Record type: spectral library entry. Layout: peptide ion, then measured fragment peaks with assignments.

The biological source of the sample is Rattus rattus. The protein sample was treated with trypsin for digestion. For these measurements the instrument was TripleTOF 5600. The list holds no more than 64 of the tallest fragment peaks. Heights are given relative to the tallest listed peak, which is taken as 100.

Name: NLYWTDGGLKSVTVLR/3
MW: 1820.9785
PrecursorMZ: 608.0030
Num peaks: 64
129.098 6
129.106 4
130.061 4
136.073 10
141.100 3
155.115 5
159.090 6 imm. W
183.112 4
191.081 6
200.136 28 a2
200.146 10
217.079 2
228.132 12 b2
230.081 3
277.127 3
286.152 3
288.201 5 y2
322.157 9
329.153 3
332.159 4
350.145 5
387.270 3 y3
391.201 11 b3
416.223 2
488.315 6 y4
515.327 6 y10^2+
515.342 3
572.309 2
572.844 7 y11^2+
587.392 6 y5
602.323 3 parent-NH3^3+
612.316 2
614.367 3 y12-H2O^2+
623.363 20 y12^2+
656.404 3 y6-H2O
659.333 2 b12-NH3^2+
674.412 9 y6
674.433 17
716.412 48 y13^2+
716.924 3
785.487 3 y7-NH3
788.937 4 y14-H2O^2+
797.898 3
797.942 100 y14^2+
798.456 5
802.498 7
802.528 10 y7
859.469 9
859.501 4
915.618 4 y8
972.644 5 y9
987.499 3
1029.639 4 y10
1029.662 11
1029.702 4
1144.646 6
1144.682 7 y11
1144.724 4
1227.741 3
1245.724 6 y12
1245.745 5
1245.783 3
1369.777 3
1413.797 6 y13-H2O
Match confidence: 99%